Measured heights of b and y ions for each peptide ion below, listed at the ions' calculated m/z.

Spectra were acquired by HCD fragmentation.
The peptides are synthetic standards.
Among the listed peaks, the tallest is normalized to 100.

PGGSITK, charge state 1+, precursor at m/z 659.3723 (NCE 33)
1) 147.113:8 y1
2) 155.081:8 b2
3) 212.103:33 b3
4) 248.160:29 y2
5) 299.135:100 b4
6) 361.245:13 y3
7) 412.219:35 b5
8) 448.277:9 y4
9) 505.298:15 y5
10) 513.267:17 b6
11) 562.320:21 y6

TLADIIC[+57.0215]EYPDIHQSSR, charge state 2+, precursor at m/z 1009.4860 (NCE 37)
1) 175.119:11 y1
2) 215.139:88 b2
3) 262.151:7 y2
4) 286.176:16 b3
5) 349.183:14 y3
6) 401.203:84 b4
7) 470.236:5 y8++
8) 477.242:15 y4
9) 514.287:20 b5
10) 551.767:2 y9++
11) 614.300:32 y5
12) 627.371:3 b6
13) 696.304:2 y11++
14) 727.385:100 y6
15) 842.411:8 y7
16) 922.430:10 b16++
17) 939.464:91 y8
18) 1102.528:46 y9
19) 1231.570:27 y10
20) 1391.601:70 y11
21) 1504.685:38 y12
22) 1617.769:5 y13
23) 1732.796:3 y14
24) 1803.833:1 y15

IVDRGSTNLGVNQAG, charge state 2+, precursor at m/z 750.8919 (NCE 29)
1) 147.076:3 y2
2) 213.160:6 b2
3) 275.135:18 y3
4) 389.178:25 y4
5) 422.220:4 b8++
6) 478.762:5 b9++
7) 484.288:7 b4
8) 488.246:3 y5
9) 507.272:25 b10++
10) 541.309:3 b5
11) 545.268:5 y6
12) 556.807:15 b11++
13) 613.828:19 b12++
14) 628.341:10 b6
15) 658.352:5 y7
16) 677.857:84 b13++
17) 713.376:44 b14++
18) 729.389:11 b7
19) 843.432:37 b8
20) 956.516:60 b9
21) 1013.537:61 b10
22) 1112.606:100 b11
23) 1173.597:1 y12
24) 1226.649:37 b12
25) 1288.624:5 y13
26) 1354.707:2 b13
27) 1387.692:2 y14

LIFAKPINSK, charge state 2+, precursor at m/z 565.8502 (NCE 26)
1) 147.113:3 y1
2) 227.175:31 b2
3) 234.145:4 y2
4) 343.713:2 y6++
5) 348.188:2 y3
6) 374.244:11 b3
7) 445.281:6 b4
8) 452.766:100 y8++
9) 509.308:21 y9++
10) 558.325:36 y5
11) 573.376:3 b5
12) 686.420:14 y6
13) 757.457:21 y7
14) 783.513:1 b7
15) 897.556:2 b8
16) 904.525:64 y8
17) 984.588:2 b9
18) 1017.609:1 y9

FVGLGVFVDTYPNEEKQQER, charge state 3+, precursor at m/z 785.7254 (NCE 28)
1) 175.119:7 y1
2) 247.144:41 b2
3) 304.166:57 b3
4) 417.250:7 b4
5) 474.271:14 b5
6) 560.279:7 y4
7) 573.340:12 b6
8) 579.281:20 y9++
9) 688.374:3 y5
10) 711.336:15 y11++
11) 768.850:31 y12++
12) 817.416:3 y6
13) 818.384:40 y13++
14) 891.918:90 y14++
15) 941.453:26 y15++
16) 946.459:3 y7
17) 969.963:93 y16++
18) 1026.505:11 y17++
19) 1055.016:100 y18++
20) 1060.502:3 y8
21) 1104.550:7 y19++
22) 1157.555:49 y9
23) 1320.618:7 y10
24) 1421.666:3 y11
25) 1536.693:8 y12

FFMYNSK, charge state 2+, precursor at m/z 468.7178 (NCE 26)
1) 147.113:1 y1
2) 234.145:7 y2
3) 295.144:27 b2
4) 348.188:13 y3
5) 395.184:4 y6++
6) 426.185:1 b3
7) 511.251:26 y4
8) 642.292:100 y5
9) 789.360:30 y6

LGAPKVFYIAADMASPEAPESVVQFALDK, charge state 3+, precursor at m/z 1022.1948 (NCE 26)
1) 147.113:9 y1
2) 171.113:3 b2
3) 242.150:6 b3
4) 262.140:9 y2
5) 375.224:10 y3
6) 446.261:16 y4
7) 495.295:10 b9++
8) 530.813:21 b10++
9) 566.332:10 b11++
10) 593.329:12 y5
11) 616.830:24 y11++
12) 623.845:53 b12++
13) 652.348:7 y12++
14) 689.365:6 b13++
15) 713.434:7 b7
16) 721.388:15 y6
17) 724.884:7 b14++
18) 765.396:63 y14++
19) 768.400:9 b15++
20) 808.912:15 y15++
21) 820.456:21 y7
22) 876.498:22 b8
23) 919.525:6 y8
24) 989.582:25 b9
25) 1006.557:15 y9
26) 1060.619:12 b10
27) 1073.530:4 b21++
28) 1131.656:6 b11
29) 1135.599:7 y10
30) 1176.575:7 y22++
31) 1232.652:100 y11
32) 1246.683:26 b12
33) 1299.643:4 y24++
34) 1303.689:24 y12
35) 1377.724:7 b13
36) 1432.732:12 y13
37) 1448.761:10 b14
38) 1529.785:57 y14
39) 1535.793:21 b15
40) 1616.817:18 y15
41) 1687.854:4 y16

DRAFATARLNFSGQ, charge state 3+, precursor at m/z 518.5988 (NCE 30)
1) 147.076:49 y1
2) 204.098:24 y2
3) 272.135:2 b2
4) 291.130:5 y3
5) 343.172:1 b3
6) 445.236:9 b8++
7) 490.241:2 b4
8) 501.778:3 b9++
9) 558.799:39 b10++
10) 561.278:2 b5
11) 632.333:32 b11++
12) 675.849:75 b12++
13) 704.360:100 b13++
14) 733.363:1 b7

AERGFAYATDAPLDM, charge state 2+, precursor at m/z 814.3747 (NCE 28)
1) 150.058:4 y1
2) 265.085:17 y2
3) 357.188:3 b3
4) 378.169:4 y3
5) 433.711:4 b8++
6) 475.222:100 y4
7) 484.235:2 b9++
8) 541.749:21 b10++
9) 546.259:13 y5
10) 561.278:5 b5
11) 577.267:12 b11++
12) 625.794:8 b12++
13) 632.315:11 b6
14) 739.849:3 b14++
15) 762.334:2 y7
16) 795.378:18 b7
17) 833.371:2 y8
18) 866.416:18 b8
19) 967.463:9 b9
20) 1082.490:44 b10
21) 1153.527:98 b11
22) 1363.664:7 b13
23) 1478.691:3 b14

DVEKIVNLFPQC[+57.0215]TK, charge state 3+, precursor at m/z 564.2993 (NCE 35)
1) 147.113:18 y1
2) 215.103:9 b2
3) 248.160:3 y2
4) 317.155:26 y5++
5) 344.145:3 b3
6) 390.689:2 y6++
7) 399.721:3 b7++
8) 408.191:23 y3
9) 456.263:2 b8++
10) 472.240:4 b4
11) 536.250:6 y4
12) 585.324:8 b5
13) 633.302:100 y5
14) 684.393:8 b6
15) 780.371:9 y6
16) 798.436:25 b7
17) 911.520:13 b8